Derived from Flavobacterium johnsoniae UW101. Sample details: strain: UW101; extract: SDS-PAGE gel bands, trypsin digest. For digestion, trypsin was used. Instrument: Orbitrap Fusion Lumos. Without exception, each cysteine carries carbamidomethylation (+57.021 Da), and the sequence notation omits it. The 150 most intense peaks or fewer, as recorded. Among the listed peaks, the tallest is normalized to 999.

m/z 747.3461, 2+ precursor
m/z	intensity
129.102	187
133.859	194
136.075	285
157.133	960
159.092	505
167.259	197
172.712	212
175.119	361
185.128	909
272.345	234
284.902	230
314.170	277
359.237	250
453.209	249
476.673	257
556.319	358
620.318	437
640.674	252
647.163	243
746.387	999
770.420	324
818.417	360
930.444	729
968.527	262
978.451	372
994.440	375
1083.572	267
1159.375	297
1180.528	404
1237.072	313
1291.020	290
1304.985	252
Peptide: ALEWCDVANM(ox)LR
Probability: 0.90
Alternatives: -
Chemical formula: C63H100N18O20S2 | Precursor error: -1.8 ppm | Cleavages seen: 5 of 11 | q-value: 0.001 | From protein: Aspartate carbamoyltransferase catalytic subunit (pyrB, A5FB79) | Position in protein: 213-224 | Measured neutral mass: 1492.678 Da | Residues the ladder does not order: A1-L2, C5-V7, A8-L11
Annotated peaks:
157.133 a2
159.092 immonium W
175.119 y1
185.128 b2
314.170 b3
556.319 y5-CH4SO
620.318 y5
930.444 y8-CH4SO
994.440 y8
1180.528 y9